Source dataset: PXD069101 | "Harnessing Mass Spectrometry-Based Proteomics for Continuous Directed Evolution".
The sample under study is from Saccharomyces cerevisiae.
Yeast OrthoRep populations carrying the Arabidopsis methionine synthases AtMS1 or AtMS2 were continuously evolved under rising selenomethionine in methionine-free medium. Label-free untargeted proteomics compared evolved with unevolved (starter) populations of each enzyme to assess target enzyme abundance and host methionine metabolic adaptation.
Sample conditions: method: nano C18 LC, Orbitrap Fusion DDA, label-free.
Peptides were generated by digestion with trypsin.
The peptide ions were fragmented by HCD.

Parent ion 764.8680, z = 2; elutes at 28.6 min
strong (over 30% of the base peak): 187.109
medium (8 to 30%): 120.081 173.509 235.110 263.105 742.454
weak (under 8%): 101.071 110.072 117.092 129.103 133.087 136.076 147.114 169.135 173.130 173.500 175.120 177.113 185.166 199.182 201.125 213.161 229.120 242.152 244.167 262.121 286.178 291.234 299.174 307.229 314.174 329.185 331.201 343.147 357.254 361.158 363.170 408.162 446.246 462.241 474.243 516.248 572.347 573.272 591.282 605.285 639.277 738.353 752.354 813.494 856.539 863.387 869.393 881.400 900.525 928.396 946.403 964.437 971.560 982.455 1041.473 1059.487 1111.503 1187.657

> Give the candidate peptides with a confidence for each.
- MTQIMFETFNVPA, probability 99%

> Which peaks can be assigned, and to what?
imm. Q 101.071
imm. F 120.081
y2 187.109
internal QI 242.152
internal FN 262.121
y3 286.178
b3-H2O 343.147
b3 361.158
internal TFN 363.170
internal MFE 408.162
a4 446.246
internal TFNV 462.241
b4 474.243
b5 605.285
b6 752.354
b7-H2O 863.387
b7 881.400
b8-H2O 964.437
b8 982.455
b9-H2O 1111.503

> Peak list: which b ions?
b3, b4, b5, b6, b7 and b8.

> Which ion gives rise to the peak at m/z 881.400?
Peak at m/z 881.400, assigned b7: the first 7 residues (MTQIMFE), charge 1+.

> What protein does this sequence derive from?
Actin (ACT1, P60010), residues 119 to 131.